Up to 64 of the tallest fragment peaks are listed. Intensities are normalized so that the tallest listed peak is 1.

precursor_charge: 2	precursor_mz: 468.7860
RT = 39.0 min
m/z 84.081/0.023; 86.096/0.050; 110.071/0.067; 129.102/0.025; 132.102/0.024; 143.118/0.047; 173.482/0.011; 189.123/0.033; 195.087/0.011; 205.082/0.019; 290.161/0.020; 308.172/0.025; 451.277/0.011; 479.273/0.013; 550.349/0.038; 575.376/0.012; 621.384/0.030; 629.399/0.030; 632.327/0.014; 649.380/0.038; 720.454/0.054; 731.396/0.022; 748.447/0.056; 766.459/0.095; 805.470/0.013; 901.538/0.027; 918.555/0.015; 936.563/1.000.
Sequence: GLHGKGVVGL, firm
Chemical formula: C42H73N13O11
Calculated mass: 935.5553 Da
Share of listed intensity explained: 88%
Cleavages seen: 5 of 9
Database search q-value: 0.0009
Source protein: Myotubularin-related protein 5 (SBF1, O95248)
Location: 1212-1221
Residues the ladder does not order: G1-L2, G4-V7
Fragment annotation: {"precursor": 936.56, "y8": 766.46, "H immonium": 110.07, "b8": 748.45, "a8": 720.45, "L/I immonium": 86.10, "a2": 143.12, "b7": 649.38, "y2": 189.12, "y7": 629.40, "a7": 621.38, "b3": 308.17, "y1": 132.10, "K-17 immonium": 84.08, "b3-18": 290.16, "b9": 805.47}

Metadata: The sample analysed here came from Homo sapiens. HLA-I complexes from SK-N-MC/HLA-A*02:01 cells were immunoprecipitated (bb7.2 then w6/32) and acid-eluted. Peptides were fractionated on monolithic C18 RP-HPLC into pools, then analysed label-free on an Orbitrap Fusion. Sample conditions: run type: fraction series; strain: SK-N-MC expressing HLA-A*02:01; material: cells; health: Ewing sarcoma; treatment: untreated; extract: HLA class I peptides (bb7.2 immunoprecipitation); fraction: 8. Enzyme field: none; sample not digested. Acquisition was done on Orbitrap Fusion.